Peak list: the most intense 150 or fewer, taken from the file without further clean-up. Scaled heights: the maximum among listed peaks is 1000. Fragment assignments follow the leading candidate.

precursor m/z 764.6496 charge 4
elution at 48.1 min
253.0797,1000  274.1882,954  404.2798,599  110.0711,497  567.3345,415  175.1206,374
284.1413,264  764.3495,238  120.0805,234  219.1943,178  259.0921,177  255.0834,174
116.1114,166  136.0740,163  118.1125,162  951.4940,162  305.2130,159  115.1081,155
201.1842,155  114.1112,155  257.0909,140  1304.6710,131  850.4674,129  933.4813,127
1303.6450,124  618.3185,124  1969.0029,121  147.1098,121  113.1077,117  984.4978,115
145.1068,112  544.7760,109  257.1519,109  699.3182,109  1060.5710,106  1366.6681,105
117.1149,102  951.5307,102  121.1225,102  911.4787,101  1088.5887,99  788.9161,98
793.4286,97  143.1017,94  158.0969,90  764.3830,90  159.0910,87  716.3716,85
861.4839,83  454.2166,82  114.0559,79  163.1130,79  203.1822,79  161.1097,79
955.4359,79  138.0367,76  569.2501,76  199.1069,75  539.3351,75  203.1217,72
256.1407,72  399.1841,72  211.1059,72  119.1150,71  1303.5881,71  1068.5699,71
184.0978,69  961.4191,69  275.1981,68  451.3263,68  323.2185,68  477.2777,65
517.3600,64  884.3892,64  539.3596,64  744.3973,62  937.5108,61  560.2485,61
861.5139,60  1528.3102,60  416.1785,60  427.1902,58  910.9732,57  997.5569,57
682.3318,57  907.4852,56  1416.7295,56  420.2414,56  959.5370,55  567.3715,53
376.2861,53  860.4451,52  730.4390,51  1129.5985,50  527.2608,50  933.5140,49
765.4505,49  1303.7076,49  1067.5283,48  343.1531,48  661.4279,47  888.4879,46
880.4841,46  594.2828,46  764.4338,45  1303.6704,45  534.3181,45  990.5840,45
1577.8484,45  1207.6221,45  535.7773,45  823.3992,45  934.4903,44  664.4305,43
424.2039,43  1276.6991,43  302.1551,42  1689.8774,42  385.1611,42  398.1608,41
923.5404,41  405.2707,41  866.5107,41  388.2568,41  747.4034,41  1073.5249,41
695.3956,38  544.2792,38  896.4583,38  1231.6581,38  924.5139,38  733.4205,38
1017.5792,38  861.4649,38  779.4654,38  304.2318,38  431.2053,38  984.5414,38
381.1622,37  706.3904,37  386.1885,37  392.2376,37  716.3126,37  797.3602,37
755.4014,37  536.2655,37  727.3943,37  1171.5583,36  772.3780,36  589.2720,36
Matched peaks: y1+ +R (175.1206), y2+ +V (274.1882), y7+ (861.4839), y8+ +R (1017.5792), y13+ (1689.8774), y14++ +M (910.9732), y15++ +F (984.4978), b1+ +(+304.21)-V (404.2798), b2+ +Y (567.3345), b4+ +PE (793.4286), b5+ +G (850.4674), b6+ +T (951.4940), b7+ +H (1088.5887), b7++ (544.7760), b8++ +F (618.3185), b9+ +M (1366.6681), b11++ +IP (788.9161), y6-NH3+ (747.4034), y9-NH3+ (1129.5985), b6-H2O+ (933.5140), b7-H2O++ (535.7773), a1+ (376.2861), a2+ (539.3596), a7+ (1060.5710), int. PWF (431.2053), int. PWFE (560.2485), imm(H) (110.0711), imm(Y) (136.0740), imm(W) (159.0910), cleaved tag (305.2130), tag reporter (113.1077), tag reporter (114.1112), tag reporter (115.1081), tag reporter (116.1114), tag reporter (117.1149), tag reporter (118.1125), tag reporter (119.1150), tag reporter (121.1225), y14++ isotope (911.4787)
Putative IDs: {"(+304.21)-VYPEGTHFMIPWFERPVIYDVR": "very strong"}
Modified residues: an iTRAQ 8-plex tag on the N-terminus | Intensity explained: 42% | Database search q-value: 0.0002 | Precursor neutral mass: 3054.569 Da | Residues the ladder does not order: P3-E4, I10-P11, W12-E14, P16-D20

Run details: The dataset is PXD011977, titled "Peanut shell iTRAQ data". organism=Arachis hypogaea. Sample details: run type: fraction series; material: shell; extract: high-pH reversed-phase peptide fraction; itraq channels: mixed treatment conditions. Cleavage enzyme: trypsin. For these measurements the instrument was TripleTOF 5600.